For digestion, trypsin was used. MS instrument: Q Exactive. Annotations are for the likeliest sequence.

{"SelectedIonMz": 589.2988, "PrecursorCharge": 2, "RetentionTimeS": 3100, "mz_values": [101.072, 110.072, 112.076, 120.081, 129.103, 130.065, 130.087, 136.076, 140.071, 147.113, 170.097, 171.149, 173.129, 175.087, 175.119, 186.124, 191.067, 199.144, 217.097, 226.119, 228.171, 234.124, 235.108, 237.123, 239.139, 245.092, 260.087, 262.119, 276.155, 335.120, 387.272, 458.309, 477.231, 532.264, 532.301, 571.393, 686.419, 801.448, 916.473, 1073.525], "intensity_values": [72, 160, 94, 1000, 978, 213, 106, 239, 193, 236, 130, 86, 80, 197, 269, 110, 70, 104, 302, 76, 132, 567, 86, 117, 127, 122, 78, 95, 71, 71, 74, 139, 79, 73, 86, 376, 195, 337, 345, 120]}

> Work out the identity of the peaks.
175.119 y1 +R; 387.272 y3 +LV; 458.309 y4 +A; 571.393 y5 +I; 686.419 y6 +D; 801.448 y7 +N[Deamidated]; 916.473 y8 +D; 262.119 b2 +NF; 245.092 b2-NH3; 234.124 a2; 120.081 F immonium

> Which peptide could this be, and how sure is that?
{"NFDN[Deamidated]DIALVR": "99%"}

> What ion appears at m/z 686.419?
The ion y6 gives the peak at m/z 686.419; it corresponds to the last 6 residues (DIALVR), charge 1+.

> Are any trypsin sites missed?
No, none.